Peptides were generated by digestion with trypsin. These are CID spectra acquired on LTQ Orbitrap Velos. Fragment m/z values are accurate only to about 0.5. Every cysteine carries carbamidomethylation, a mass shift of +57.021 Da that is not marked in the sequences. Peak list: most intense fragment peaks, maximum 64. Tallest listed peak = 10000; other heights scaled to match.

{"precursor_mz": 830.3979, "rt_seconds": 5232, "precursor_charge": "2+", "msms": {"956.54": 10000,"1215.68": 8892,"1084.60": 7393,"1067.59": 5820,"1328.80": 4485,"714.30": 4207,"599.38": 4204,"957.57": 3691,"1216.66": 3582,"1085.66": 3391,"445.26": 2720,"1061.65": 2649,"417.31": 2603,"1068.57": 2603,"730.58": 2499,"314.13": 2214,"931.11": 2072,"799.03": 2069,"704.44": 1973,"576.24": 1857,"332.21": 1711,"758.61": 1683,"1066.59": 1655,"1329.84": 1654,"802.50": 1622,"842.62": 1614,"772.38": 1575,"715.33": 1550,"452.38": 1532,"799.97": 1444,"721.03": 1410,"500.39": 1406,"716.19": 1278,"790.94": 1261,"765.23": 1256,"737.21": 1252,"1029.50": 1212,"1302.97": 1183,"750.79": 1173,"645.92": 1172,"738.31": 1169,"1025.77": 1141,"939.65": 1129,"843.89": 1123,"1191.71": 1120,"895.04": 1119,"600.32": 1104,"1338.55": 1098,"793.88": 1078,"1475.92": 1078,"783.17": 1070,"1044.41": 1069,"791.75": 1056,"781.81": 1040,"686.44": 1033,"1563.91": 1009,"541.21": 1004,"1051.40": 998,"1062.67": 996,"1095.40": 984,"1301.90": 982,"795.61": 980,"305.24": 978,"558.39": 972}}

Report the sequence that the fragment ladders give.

Precursor: m/z 830.3979; charge: 2+; neutral mass: 1658.781 Da.

From the C-terminus, the y series, with water plus one proton (19.018) as its origin:
y(n) 305.24: +286.22 = an unassigned stretch
y(n) 452.38: +147.14 = F
y(n) 599.38: +147.00 = F
y(n) 714.30: +114.92 = D
y(n) 842.62: +128.32 = K/Q
y(n) 956.54: +113.92 = N
y(n) 1084.60: +128.06 = K/Q
y(n) 1215.68: +131.08 = M
y(n) 1328.80: +113.12 = L/I
y(n) 1475.92: +147.12 = F
The last y ion falls 183.87 short of MH+, which corresponds to possibly A + L/I, or P + S (order not shown)

b series from the N-terminal end, starting value H+ (1.007):
b(n) 332.21: +331.20 = an unassigned stretch
b(n) 445.26: +113.05 = L/I
b(n) 576.24: +130.98 = M
b(n) 704.44: +128.20 = K/Q
b(n) 1061.65: +357.21 = an unassigned stretch

These steps get as far as [gap 183.87]FLM(K/Q)N(K/Q)DFF[gap 286.22], leaving the gaps open. Leu and Ile weigh the same, so both are written L.

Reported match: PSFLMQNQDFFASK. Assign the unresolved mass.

PS weighs 184.085, for the gap of 183.87.
ASK weighs 286.164, for the gap of 286.22.
Total: 1658.776 Da calculated, 1658.781 Da from the precursor.

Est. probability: 99%
Ion assignments: [(305.24, "y3"), (332.21, "b3"), (417.31, "a4"), (445.26, "b4"), (452.38, "y4"), (558.39, "b5-H2O"), (576.24, "b5"), (599.38, "y5"), (600.32, "y5 M+1"), (686.44, "b6-H2O"), (704.44, "b6"), (714.30, "y6"), (715.33, "y6 M+1"), (842.62, "y7"), (956.54, "y8"), (957.57, "y8 M+1"), (1061.65, "b9"), (1062.67, "b9 M+1"), (1066.59, "y9-H2O"), (1067.59, "y9-NH3"), (1068.57, "y9-NH3 M+1"), (1084.60, "y9"), (1085.66, "y9 M+1"), (1215.68, "y10"), (1216.66, "y10 M+1"), (1328.80, "y11"), (1329.84, "y11 M+1"), (1475.92, "y12")]